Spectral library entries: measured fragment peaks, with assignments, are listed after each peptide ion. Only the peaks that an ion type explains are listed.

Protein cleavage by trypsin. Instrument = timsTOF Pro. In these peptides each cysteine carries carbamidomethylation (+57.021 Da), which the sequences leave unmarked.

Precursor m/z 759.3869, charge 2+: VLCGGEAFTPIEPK
404.120 27 <CGGE internal>
583.342 24 <y5>
616.266 8 <b6>
644.804 9 <y12-NH3^2>
653.308 44 <y12^2>
653.807 54 <y12^2 iso1>
684.390 77 <y6>
687.312 21 <b7>
750.878 10 <precursor-NH3^2>
831.460 72 <y7>
902.494 62 <y8>
935.419 9 <b9>
1031.541 9 <y9>
1088.572 22 <y10>
1145.577 100 <b11>
1274.590 17 <b12>
1305.609 28 <y12>
Probability: 99%